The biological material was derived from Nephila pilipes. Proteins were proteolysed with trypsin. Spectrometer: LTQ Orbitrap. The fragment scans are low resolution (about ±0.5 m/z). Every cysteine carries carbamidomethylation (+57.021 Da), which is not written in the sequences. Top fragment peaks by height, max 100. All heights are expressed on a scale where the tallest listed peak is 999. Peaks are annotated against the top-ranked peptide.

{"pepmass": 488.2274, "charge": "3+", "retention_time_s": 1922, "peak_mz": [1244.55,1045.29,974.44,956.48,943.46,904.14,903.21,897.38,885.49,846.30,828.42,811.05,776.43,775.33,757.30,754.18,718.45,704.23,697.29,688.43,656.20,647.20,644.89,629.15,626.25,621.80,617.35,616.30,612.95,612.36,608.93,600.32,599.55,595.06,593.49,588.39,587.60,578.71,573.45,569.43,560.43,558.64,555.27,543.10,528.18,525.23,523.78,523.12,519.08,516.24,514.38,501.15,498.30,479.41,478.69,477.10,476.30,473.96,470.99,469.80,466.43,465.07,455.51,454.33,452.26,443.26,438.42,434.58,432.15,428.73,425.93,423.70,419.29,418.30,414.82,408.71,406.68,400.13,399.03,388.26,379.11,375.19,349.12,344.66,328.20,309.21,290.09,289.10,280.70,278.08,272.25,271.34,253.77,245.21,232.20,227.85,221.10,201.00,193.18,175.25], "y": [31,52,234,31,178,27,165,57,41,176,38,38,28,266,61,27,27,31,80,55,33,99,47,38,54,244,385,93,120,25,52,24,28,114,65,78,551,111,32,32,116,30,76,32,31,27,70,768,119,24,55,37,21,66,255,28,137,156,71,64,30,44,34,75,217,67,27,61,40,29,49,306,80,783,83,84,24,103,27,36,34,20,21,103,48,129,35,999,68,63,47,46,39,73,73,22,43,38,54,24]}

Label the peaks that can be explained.
m/z 232.20: y2
m/z 289.10: y3
m/z 617.35: y7
m/z 309.21: y7++
m/z 688.43: y8
m/z 344.66: y8++
m/z 408.71: y10++
m/z 452.26: y11++
m/z 974.44: y12
m/z 516.24: y13++
m/z 621.80: y16++
m/z 221.10: b2
m/z 278.08: b3
m/z 375.19: b4
m/z 432.15: b5
m/z 647.20: b8
m/z 704.23: b9
m/z 775.33: b10
m/z 846.30: b11
m/z 423.70: b11++
m/z 587.60: b15++
m/z 616.30: b16++
m/z 528.18: y6-H2O
m/z 478.69: y12-H2O++
m/z 612.95: y16-H2O++
m/z 757.30: b10-H2O
m/z 414.82: b11-H2O++
m/z 578.71: b15-H2O++
m/z 400.13: y10-NH3++ or y10-H2O++
m/z 776.43: b10 isotope

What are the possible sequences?
GYGPGGASGAAAAADGGR
Probability correct: 99%

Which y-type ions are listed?
y2, y3, y7, y8, y10, y11, y12, y13 and y16.